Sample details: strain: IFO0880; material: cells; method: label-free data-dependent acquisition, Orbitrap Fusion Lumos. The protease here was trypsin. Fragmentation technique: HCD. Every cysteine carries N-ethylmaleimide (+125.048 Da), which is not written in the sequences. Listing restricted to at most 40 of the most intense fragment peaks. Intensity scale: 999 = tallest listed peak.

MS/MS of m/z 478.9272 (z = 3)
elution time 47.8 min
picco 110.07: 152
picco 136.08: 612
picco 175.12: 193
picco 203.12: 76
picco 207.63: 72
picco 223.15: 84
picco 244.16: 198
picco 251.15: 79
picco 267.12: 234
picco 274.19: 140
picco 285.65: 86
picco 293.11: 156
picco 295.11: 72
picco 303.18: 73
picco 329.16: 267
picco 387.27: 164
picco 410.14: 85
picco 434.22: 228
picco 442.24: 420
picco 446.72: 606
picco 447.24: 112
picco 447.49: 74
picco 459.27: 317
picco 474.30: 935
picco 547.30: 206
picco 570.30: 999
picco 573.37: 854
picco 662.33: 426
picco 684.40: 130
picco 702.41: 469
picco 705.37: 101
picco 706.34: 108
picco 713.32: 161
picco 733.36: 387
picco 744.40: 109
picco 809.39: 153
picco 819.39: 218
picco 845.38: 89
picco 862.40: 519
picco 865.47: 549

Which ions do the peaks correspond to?
y1 +R 175.12; y2 +V 274.19; y3 +I 387.27; y4 +S 474.30; y5 +V 573.37; y6 +E 702.41; y7 +Y 865.47; b3 +RGD 329.16; b4 +I 442.24; b5 +Q 570.30; b5^2 285.65; b6 +Y 733.36; b7 +E 862.40; y6-18 684.40; b7-17 845.38; a6 705.37; internal YE 293.11; imm Y 136.08

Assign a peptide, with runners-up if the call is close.
RGDIQYEVSIVR
Confidence: 0.99
Looks chimeric with: M(+15.99)FDIMQR/2 at m/z 478.72, with b2 295.11; y2 303.18; b3 410.14; y3 434.22; y4 547.30; y5 662.33; y6 809.39